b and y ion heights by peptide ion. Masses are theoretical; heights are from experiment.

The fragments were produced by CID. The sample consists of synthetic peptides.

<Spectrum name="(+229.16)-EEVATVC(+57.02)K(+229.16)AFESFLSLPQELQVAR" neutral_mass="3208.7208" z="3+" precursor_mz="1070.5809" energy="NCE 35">
<mz>345.224 359.213 473.283 488.255 586.367 587.324 658.361 688.386 715.410 723.905 759.409 797.439 843.468 858.477 861.960 882.470 905.477 940.521 979.011 1018.508 1035.553 1053.605 1079.069 1096.617 1135.611 1140.637 1176.633 1226.167 1248.167 1253.721 1276.691 1312.209 1361.744 1369.230 1375.766 1400.790 1426.265 1433.259 1446.803 1482.793 1487.822 1518.312 1593.871 1616.864 1722.914 1763.933 1834.970</mz>
<relInt>0.010 0.050 0.030 0.140 0.110 0.130 0.100 0.170 0.050 0.230 0.070 0.240 0.020 0.060 0.590 0.010 0.370 1.000 0.410 0.080 0.670 0.180 0.160 0.060 0.220 0.390 0.140 0.080 0.030 0.210 0.100 0.260 0.200 0.060 0.020 0.120 0.140 0.070 0.020 0.090 0.250 0.100 0.020 0.110 0.020 0.070 0.050</relInt>
<ion>"y3" "b1" "y4" "b2" "y5" "b3" "b4" "b8²⁺" "y6" "b9²⁺" "b5" "b10²⁺" "y7" "b6" "b11²⁺" "y15²⁺" "b12²⁺" "y8" "b13²⁺" "b7" "b14²⁺" "y9" "b15²⁺" "y17²⁺" "b16²⁺" "y10" "y18²⁺" "y19²⁺" "b18²⁺" "y11" "y20²⁺" "y21²⁺" "y22²⁺" "b20²⁺" "b8" "y12" "y23²⁺" "b21²⁺" "b9" "b22²⁺" "y13" "b23²⁺" "b10" "y14" "b11" "y15" "y16"</ion>
</Spectrum>

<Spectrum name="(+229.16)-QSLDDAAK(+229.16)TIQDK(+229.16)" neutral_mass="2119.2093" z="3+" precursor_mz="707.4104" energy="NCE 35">
<mz>358.229 376.276 445.261 491.303 558.345 595.879 619.361 631.398 644.369 666.916 673.372 694.893 724.430 732.445 751.435 781.943 788.399 815.464 833.493 838.485 859.436 872.978 882.001 930.473 1261.788 1388.779</mz>
<relInt>0.090 0.420 0.050 0.050 0.040 0.100 0.140 0.070 0.210 1.000 0.340 0.090 0.310 0.060 0.120 0.080 0.470 0.120 0.090 0.050 0.050 0.800 0.360 0.040 0.010 0.010</relInt>
<ion>"b1" "y1" "b2" "y2" "b3" "y6²⁺" "y3" "y7²⁺" "b8²⁺" "y8²⁺" "b4" "b9²⁺" "y9²⁺" "y4" "b10²⁺" "y10²⁺" "b5" "b11²⁺" "y5" "y11²⁺" "b6" "b12²⁺" "y12²⁺" "b7" "y7" "b9"</ion>
</Spectrum>

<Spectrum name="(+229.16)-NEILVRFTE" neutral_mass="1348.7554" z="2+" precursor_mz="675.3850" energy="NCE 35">
<mz>249.108 344.213 396.177 473.256 477.800 551.335 552.278 586.340 601.858 651.346 699.424 764.430 798.492 877.514 954.593 1006.557 1101.662</mz>
<relInt>0.120 0.380 0.030 1.000 0.990 0.180 0.290 0.610 0.610 0.210 0.970 0.360 0.610 0.760 0.020 0.250 0.020</relInt>
<ion>"y2" "b1" "y3" "b2" "b6²⁺" "b7²⁺" "y4" "b3" "b8²⁺" "y5" "b4" "y6" "b5" "y7" "b6" "y8" "b7"</ion>
</Spectrum>